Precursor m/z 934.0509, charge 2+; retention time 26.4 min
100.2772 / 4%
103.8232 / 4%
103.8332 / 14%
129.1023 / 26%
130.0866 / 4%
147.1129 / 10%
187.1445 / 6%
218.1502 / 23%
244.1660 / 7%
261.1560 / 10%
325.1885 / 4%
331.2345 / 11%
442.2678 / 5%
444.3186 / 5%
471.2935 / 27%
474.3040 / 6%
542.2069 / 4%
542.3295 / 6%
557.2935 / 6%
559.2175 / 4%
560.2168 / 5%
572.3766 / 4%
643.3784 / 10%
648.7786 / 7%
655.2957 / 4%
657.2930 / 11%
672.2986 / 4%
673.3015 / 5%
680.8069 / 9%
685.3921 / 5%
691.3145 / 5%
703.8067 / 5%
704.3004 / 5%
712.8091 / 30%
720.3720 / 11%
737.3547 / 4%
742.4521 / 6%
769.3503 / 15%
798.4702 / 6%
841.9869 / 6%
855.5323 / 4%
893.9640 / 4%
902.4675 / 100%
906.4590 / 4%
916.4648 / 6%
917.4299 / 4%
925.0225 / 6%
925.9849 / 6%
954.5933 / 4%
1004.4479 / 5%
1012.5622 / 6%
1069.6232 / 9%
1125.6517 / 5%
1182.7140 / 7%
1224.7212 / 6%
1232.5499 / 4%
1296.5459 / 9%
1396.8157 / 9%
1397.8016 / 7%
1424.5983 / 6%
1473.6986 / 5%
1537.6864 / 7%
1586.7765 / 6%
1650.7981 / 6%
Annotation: 147.1129 is y1 | 261.1560 is y2 | 471.2935 is y4 | 542.3295 is y5 | 643.3784 is y6 | 742.4521 is y7 | 855.5323 is y8 | 954.5933 is y9 | 1069.6232 is y10 | 1182.7140 is y11 | 841.9869 is y15++ | 442.2678 is b4 | 557.2935 is b5 | 685.3921 is b6 | 798.4702 is b7 | 1012.5622 is b9 | 1125.6517 is b10 | 1224.7212 is b11 | 1396.8157 is b13 | 129.1023 is y1-H2O | 130.0866 is y1-NH3 | 325.1885 is PIN internal
Proposed sequence: ALKEDKIDVLVTAPINK
P(correct): 0.99
Theoretical neutral mass: 1866.0826 Da
Precursor mass error: +2.5 ppm
Share of listed intensity explained: 31%
Bonds covered: 13 of 16
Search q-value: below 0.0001
Looks chimeric with: TLNDM[+15.9949]RQEYEQLIAK [z=2] - 218.1502 is y2 | 331.2345 is y3 | 444.3186 is y4 | 572.3766 is y5 | 1004.4479 is b8 | 1296.5459 is b10

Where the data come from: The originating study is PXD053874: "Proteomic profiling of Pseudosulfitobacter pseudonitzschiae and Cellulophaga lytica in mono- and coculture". Species listed for the study: Cellulophaga lytica and Pseudosulfitobacter pseudonitzschiae. Conditions of this sample: material: cells from agar colonies; medium: RMAR agar (1.2% agar). Digestion of the proteins employed trypsin. The instrument was Orbitrap Exploris 480, and the fragmentation method was HCD.